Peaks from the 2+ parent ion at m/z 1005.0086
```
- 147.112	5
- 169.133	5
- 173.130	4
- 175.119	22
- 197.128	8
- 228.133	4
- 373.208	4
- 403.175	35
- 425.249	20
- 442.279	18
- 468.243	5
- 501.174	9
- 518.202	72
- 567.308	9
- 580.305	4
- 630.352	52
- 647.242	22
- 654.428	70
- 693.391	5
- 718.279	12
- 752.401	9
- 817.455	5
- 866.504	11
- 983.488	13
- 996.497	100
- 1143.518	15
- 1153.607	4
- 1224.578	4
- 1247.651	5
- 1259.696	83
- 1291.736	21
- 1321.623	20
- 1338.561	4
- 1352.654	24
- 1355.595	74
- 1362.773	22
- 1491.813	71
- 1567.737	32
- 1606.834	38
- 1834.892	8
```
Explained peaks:
prec-NH3++ 996.497
b12 1355.595
b4 518.202
y14 1491.813
y6 654.428
y15 1606.834
b3 403.175
b14 1567.737
b5 647.242
y13 1362.773
y1 175.119
y12 1291.736
y4-NH3 425.249
y4 442.279
b10 1143.518
b6 718.279
y8 866.504
b4-NH3 501.174
int VP 197.128
b17 1834.892
int VP-CO 169.133
int VQ 228.133
b12-NH3 1338.561
Putative IDs: {"RMDDEAPTVQPDLVPVAR": 0.90}
Precursor mass error: -1.1 ppm
Cleavages seen: 8 of 17
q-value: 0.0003
Neutral mass: 2008.003 Da
Residues the ladder does not order: R1-D3, P7-Q10, P11-D12, L13-V14, P15-A17

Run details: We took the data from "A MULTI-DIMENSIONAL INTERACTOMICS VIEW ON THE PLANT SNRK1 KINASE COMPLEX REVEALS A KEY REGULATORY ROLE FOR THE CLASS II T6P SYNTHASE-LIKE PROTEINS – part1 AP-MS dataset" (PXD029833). This sample is of Arabidopsis thaliana origin. Digestion was done with trypsin.